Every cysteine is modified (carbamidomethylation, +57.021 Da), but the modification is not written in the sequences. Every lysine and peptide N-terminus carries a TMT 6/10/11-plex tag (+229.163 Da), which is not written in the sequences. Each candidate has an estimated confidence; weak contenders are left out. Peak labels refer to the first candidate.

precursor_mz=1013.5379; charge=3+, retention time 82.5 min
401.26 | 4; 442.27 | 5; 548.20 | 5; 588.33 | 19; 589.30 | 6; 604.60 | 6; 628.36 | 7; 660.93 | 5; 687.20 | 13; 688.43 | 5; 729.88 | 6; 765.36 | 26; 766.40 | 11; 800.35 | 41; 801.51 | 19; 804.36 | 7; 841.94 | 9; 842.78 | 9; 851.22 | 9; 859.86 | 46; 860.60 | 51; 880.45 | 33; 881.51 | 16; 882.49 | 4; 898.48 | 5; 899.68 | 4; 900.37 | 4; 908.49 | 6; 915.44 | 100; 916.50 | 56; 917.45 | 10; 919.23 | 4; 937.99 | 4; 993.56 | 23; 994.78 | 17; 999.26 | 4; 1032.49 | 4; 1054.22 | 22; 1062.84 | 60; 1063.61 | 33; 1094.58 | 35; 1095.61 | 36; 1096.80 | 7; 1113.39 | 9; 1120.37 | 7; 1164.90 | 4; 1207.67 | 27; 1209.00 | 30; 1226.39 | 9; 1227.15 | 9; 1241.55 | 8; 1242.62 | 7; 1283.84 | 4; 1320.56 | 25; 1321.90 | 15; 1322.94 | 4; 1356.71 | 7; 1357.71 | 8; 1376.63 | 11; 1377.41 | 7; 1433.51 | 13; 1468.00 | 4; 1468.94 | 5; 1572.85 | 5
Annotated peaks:
401.26  y3
628.36  y5
765.36  y6
880.45  y7
993.56  y8
1094.58  y9
1207.67  y10
1320.56  y11
660.93  y11++
841.94  y14++
1062.84  y18++
1226.39  y21++
1283.84  y22++
588.33  b3
687.20  b4
800.35  b5
915.44  b6
1113.39  b8
1241.55  b9
1356.71  b10
859.86  b13++
1376.63  b22++
898.48  b6-NH3
589.30  b3 iso1
766.40  y6 iso1
801.51  b5 iso1
881.51  y7 iso1
1242.62  b9 iso1
1357.71  b10 iso1
Call: NEDVIDPTQDTNFLLTIDHNLIIR
Confidence in the match: 0.99
Modifications: only the fixed ones
Molecular formula: C131[13C]4H217N34[15N]O44
Monoisotopic mass: 3037.5923 Da
Bonds covered: 17 of 23
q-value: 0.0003
Taxon: Homo sapiens
Observed mass: 3037.592 Da

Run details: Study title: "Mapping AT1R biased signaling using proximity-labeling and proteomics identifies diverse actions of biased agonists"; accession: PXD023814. Material from Homo sapiens was analysed. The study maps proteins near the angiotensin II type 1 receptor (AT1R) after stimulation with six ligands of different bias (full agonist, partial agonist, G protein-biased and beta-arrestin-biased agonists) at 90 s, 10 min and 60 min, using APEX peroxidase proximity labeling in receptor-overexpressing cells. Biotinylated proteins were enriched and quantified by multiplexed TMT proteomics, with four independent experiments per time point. Sample details: material: cells (streptavidin-enriched proximity-labeled proteins); genotype: doxycycline-inducible AT1R-APEX overexpression; extract: biotin-streptavidin enrichment; method: TMT multiplexed labeling, Orbitrap. Proteins were subjected to digestion with trypsin. Fragmentation technique: CID. Fragment tolerance: 0.5 m/z.